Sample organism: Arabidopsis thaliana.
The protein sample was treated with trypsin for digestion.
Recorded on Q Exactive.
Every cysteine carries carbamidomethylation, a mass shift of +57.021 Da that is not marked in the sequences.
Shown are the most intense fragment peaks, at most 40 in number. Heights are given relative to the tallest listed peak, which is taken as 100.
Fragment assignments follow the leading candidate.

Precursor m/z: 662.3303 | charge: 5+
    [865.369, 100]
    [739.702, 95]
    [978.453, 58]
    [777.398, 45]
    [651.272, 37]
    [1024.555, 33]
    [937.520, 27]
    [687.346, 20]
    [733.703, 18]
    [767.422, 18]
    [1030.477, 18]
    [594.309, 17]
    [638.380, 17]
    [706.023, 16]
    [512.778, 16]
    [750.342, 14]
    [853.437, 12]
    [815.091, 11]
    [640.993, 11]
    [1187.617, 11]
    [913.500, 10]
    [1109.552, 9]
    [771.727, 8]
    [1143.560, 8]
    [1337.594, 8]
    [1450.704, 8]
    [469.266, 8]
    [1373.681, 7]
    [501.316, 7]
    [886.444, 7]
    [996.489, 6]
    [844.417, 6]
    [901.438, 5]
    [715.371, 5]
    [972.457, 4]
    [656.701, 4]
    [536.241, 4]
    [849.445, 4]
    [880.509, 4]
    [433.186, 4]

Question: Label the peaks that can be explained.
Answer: 501.316 is y4, 638.380 is y5, 767.422 is y6, 880.509 is y7, 937.520 is y8, 469.266 is y8 2+, 1024.555 is y9, 512.778 is y9 2+, 1187.617 is y10, 594.309 is y10 2+, 1373.681 is y12, 687.346 is y12 2+, 706.023 is y18 3+, 739.702 is y19 3+, 777.398 is y20 3+, 815.091 is y21 3+, 853.437 is y22 3+, 536.241 is b4, 651.272 is b5, 750.342 is b6, 865.369 is b7, 433.186 is b7 2+, 978.453 is b8, 996.489 is b17 2+, 844.417 is b14-NH3 2+

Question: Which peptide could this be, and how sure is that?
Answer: TRYDDVDLITIRENTEGEYSGLEHQVVR (confident)